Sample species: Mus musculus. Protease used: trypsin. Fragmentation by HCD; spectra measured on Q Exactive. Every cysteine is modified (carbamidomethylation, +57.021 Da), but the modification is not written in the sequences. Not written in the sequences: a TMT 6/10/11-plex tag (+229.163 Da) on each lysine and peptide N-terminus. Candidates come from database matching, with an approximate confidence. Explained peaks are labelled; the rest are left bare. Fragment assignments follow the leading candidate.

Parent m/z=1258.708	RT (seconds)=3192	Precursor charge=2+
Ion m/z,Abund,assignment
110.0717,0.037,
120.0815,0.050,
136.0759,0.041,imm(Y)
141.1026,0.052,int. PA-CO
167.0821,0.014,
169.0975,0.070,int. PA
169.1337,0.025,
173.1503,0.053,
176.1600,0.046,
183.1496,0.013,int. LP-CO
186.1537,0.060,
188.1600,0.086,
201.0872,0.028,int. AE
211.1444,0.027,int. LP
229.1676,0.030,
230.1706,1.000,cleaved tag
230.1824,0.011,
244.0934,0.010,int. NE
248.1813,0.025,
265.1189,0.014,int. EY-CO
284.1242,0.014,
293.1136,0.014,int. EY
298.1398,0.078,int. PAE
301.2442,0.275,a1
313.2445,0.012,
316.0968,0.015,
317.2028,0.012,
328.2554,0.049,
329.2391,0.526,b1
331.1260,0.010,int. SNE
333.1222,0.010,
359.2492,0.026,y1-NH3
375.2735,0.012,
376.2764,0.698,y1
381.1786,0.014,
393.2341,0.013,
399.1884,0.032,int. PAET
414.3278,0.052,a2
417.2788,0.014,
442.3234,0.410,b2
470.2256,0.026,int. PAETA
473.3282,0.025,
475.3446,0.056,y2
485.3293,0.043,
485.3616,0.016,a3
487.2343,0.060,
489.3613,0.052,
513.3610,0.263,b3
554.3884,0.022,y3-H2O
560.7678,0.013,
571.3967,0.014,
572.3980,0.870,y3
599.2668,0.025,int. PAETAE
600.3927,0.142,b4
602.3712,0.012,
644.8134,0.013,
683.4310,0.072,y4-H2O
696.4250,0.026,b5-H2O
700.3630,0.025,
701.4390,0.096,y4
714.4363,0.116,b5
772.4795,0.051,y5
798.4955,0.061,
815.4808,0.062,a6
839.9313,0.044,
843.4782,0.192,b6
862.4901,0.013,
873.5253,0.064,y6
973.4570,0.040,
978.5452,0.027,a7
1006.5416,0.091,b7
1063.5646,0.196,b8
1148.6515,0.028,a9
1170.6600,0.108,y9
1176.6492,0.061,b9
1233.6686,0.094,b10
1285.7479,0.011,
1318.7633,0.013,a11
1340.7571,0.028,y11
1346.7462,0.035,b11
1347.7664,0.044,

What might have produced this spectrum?
VLASNEYGIGLPAETAEPVK
Conf.: 0.99

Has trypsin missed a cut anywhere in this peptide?
No.

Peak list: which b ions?
b1, b2, b3, b4, b5, b6, b7, b8, b9, b10 and b11.

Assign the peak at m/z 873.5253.
The ion y6 gives the peak at m/z 873.5253; it corresponds to the last 6 residues (TAEPVK), charge 1+.